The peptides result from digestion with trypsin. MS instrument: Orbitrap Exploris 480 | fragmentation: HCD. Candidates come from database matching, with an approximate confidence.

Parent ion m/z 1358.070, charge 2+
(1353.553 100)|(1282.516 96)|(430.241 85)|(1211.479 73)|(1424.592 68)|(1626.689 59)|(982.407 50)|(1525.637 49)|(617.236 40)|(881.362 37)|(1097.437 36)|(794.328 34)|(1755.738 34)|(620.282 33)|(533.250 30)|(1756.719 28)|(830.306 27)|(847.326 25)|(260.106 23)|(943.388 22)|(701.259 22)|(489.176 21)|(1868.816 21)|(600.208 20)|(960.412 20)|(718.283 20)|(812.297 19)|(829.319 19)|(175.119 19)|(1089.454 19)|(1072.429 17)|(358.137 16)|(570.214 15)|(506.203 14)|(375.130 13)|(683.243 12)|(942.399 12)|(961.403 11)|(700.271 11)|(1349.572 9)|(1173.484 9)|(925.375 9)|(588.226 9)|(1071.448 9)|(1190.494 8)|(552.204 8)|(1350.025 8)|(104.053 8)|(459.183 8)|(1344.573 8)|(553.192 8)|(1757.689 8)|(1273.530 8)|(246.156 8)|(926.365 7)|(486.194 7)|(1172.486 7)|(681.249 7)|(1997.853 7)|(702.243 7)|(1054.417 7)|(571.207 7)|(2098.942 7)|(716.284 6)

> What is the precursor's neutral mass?
2714.125 Da, where the mass equals 2 times (m/z − 1.00728).

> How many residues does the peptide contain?
25 residues in total.

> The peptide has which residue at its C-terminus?
Arginine (R)

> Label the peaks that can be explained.
175.12 -> y1, 246.16 -> y2, 430.24 -> y4, 533.25 -> y5, 620.28 -> y6, 794.33 -> y7, 881.36 -> y8, 982.41 -> y9, 1097.44 -> y10, 1211.48 -> y11, 1282.52 -> y12, 1353.55 -> y13, 1424.59 -> y14, 1525.64 -> y15, 1626.69 -> y16, 1755.74 -> y17, 1868.82 -> y18, 1997.85 -> y19, 260.11 -> b2, 375.13 -> b3, 489.18 -> b4, 617.24 -> b5, 718.28 -> b6, 847.33 -> b7, 960.41 -> b8, 1089.45 -> b9, 1190.49 -> b10, 600.21 -> b5-17, 700.27 -> b6-18, 701.26 -> b6-17, 829.32 -> b7-18, 830.31 -> b7-17, 942.40 -> b8-18, 943.39 -> b8-17, 1071.45 -> b9-18, 1072.43 -> b9-17, 1172.49 -> b10-18, 1173.48 -> b10-17, 1273.53 -> b11-18, 1344.57 -> b12-18, 358.14 -> int. QDN, 459.18 -> int. DNQT, 486.19 -> int. QDNQ, 104.05 -> imm(M)

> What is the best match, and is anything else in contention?
#1 MQDNQTELETTAAANDTSC(pam)SCPSAR (probable)

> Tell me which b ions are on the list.
b2, b3, b4, b5, b6, b7, b8, b9 and b10.

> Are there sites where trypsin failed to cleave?
No missed sites.

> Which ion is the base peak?
That peak, m/z 1353.553, is y13: the last 13 residues (AANDTSCSCPSAR), charge 1+.

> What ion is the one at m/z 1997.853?
It is y19 at m/z 1997.853: the last 19 residues (ELETTAAANDTSCSCPSAR), charge 1+.